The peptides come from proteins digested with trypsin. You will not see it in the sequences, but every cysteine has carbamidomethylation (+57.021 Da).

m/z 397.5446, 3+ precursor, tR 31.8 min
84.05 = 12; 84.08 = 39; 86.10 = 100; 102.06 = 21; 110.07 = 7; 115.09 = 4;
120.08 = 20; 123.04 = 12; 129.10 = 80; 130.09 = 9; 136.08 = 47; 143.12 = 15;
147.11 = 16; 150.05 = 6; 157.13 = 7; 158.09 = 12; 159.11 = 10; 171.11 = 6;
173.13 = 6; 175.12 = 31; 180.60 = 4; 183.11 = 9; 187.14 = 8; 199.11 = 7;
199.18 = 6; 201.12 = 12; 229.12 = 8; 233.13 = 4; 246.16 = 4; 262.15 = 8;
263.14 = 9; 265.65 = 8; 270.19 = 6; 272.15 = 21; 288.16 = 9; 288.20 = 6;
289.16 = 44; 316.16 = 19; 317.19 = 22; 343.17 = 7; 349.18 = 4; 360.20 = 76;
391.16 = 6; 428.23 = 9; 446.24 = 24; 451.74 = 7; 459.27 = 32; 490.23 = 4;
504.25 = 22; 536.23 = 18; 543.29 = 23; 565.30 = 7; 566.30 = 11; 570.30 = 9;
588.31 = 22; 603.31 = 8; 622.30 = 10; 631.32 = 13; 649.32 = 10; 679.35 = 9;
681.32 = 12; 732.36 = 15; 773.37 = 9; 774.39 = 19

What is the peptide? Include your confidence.
M[Oxidation]KDIVEVAGGR (98%)

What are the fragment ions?
84.05 imm. E-H2O, 84.08 imm. K-NH3, 86.10 imm. L/I, 102.06 imm. E, 158.09 y1-NH3+, 175.12 y1+, 180.60 y4++, 289.16 y3+, 343.17 y4-NH3+, 360.20 y4+, 391.16 b3+, 459.27 y5+, 504.25 b4+, 570.30 y6-H2O+, 588.31 y6+, 603.31 b5+, 732.36 b6+